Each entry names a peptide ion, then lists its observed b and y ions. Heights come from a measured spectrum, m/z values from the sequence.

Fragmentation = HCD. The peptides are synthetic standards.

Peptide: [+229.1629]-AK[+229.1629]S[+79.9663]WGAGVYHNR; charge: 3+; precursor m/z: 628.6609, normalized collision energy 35
175.119	100	y1+
213.614	4	y3++
289.162	18	y2+
301.207	24	b1+
329.736	47	b2++
426.221	15	y3+
534.786	19	b5++
570.304	23	b6++
589.284	17	y4+
598.815	7	b7++
648.349	8	b8++
729.881	11	b9++
745.374	39	y6+
825.464	35	b3+
855.432	10	b11++
873.433	44	y8+
1059.512	30	y9+

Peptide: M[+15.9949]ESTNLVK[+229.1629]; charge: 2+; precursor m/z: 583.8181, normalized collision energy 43
277.085	31	b2+
364.117	9	b3+
376.276	100	y1+
475.344	78	y2+
588.428	24	y3+
702.471	15	y4+
803.519	10	y5+
890.551	8	y6+

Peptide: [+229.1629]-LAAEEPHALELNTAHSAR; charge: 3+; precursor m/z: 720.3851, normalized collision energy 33
175.119	8	y1+
246.156	2	y2+
333.188	7	y3+
343.254	7	b1+
414.291	5	b2+
470.247	9	y4+
485.328	10	b3+
489.266	100	b7++
524.785	59	b8++
541.284	9	y5+
581.327	25	b9++
591.815	5	y11++
614.371	28	b4+
642.332	10	y6+
645.848	38	b10++
660.344	10	y12++
702.390	8	b11++
708.871	32	y13++
743.414	92	b5+
756.375	30	y7+
759.412	6	b12++
809.936	3	b13++
840.466	19	b6+
869.459	32	y8+
977.525	3	b7+
998.501	36	y9+
1111.585	42	y10+
1182.623	37	y11+
1319.682	5	y12+
1416.734	4	y13+

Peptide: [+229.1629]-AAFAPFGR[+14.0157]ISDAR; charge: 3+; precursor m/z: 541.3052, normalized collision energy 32
175.119	4	y1+
246.156	72	y2+
301.207	2	b1+
372.244	2	b2+
519.313	4	b3+
531.308	1	b8++
561.299	3	y5+
590.350	9	b4+
661.354	2	y12++
688.880	100	b11++
724.398	2	b12++

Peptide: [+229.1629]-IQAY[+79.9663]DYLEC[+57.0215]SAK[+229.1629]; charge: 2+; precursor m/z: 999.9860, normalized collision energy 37
343.254	100	b1+
376.276	88	y1+
447.313	31	y2+
471.313	72	b2+
534.345	29	y3+
542.350	35	b3+
694.376	48	y4+
785.380	11	b4+
823.418	31	y5+
900.407	53	b5+
936.502	21	y6+
1063.470	23	b6+
1099.566	30	y7+
1176.554	12	b7+
1214.592	11	y8+
1305.597	10	b8+
1457.622	5	y9+
1528.659	6	y10+

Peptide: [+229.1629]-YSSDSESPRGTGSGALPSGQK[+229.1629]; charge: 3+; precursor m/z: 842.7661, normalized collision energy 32
373.224	25	y5++
376.276	19	y1+
393.234	22	b1+
480.266	8	b2+
561.356	8	y3+
567.298	6	b3+
619.796	22	b9++
648.388	8	y4+
682.325	61	b4+
745.441	81	y5+
769.357	3	b5+
770.857	6	b13++
771.433	14	y14++
814.950	56	y15++
834.887	25	b15++
858.525	8	y6+
891.429	56	b16++
898.399	33	b6+
922.987	100	y17++
980.500	8	y18++
983.471	6	b18++
985.431	14	b7+
1024.016	8	y19++
1067.532	33	y20++
1076.011	6	b20++
1288.706	6	y12+

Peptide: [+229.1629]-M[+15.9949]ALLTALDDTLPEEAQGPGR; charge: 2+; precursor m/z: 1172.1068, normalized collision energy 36
175.119	11	y1+
329.193	9	y3+
377.206	18	b1+
386.215	19	y4+
448.243	17	b2+
514.273	6	y5+
561.327	29	b3+
585.310	41	y6+
674.411	16	b4+
714.353	28	y7+
775.459	12	b5+
843.396	3	y8+
846.496	8	b6+
940.448	75	y9+
959.580	6	b7+
1053.532	19	y10+
1074.607	4	b8+
1154.580	100	y11+
1189.634	5	b9+
1269.607	75	y12+
1290.681	5	b10+
1384.634	46	y13+
1497.718	38	y14+
1568.755	55	y15+
1669.803	59	y16+
1782.887	31	y17+
1895.971	10	y18+
1967.008	12	y19+